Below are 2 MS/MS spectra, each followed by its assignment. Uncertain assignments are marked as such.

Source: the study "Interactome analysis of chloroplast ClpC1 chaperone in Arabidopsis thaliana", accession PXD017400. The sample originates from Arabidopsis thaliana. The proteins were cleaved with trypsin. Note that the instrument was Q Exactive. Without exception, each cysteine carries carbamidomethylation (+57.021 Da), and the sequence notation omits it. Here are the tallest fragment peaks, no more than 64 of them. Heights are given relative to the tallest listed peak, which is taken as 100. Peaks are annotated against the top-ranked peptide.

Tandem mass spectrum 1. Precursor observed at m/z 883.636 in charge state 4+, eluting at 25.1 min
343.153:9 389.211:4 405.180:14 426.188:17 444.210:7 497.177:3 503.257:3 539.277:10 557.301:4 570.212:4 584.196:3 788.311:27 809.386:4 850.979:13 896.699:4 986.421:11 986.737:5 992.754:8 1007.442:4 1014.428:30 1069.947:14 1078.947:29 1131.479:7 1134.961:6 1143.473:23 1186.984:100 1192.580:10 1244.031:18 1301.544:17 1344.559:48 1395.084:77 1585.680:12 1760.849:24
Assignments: y25++ 1186.984 | y29++ 1395.084 | y28++ 1344.559 | y22++ 1014.428 | y23++ 1078.947 | y9 788.311 | y24++ 1143.473 | y23-H2O++ 1069.947 | b5-H2O 539.277 | y13 1131.479 | b4 444.210 | y24-NH3++ 1134.961 | y28+++ 896.699 | b5 557.301
Possible sequences:
1. DNLTLWTSDISEEGGDDAHKTN[Deamidated]GSAKPGAGGDDAE 0.75

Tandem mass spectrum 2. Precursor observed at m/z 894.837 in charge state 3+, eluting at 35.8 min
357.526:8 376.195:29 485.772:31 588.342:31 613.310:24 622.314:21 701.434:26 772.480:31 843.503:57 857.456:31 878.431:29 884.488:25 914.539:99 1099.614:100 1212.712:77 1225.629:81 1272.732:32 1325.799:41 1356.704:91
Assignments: y11 1099.614 | y9 914.539 | b14 1356.704 | b13-H2O 1225.629 | y12 1212.712 | y8 843.503 | y13 1325.799 | b10++ 485.772 | y5 588.342 | y7 772.480 | b9 857.456 | y3 376.195 | y6 701.434 | b18++ 884.488 | b13-H2O++ 613.310 | b13++ 622.314
Possible sequences:
1. RVLSGESGAIADSLILNAAAALLVSNR selected as M+1 0.90
Intensity explained: 92% | Backbone bonds with an ion: 12 of 26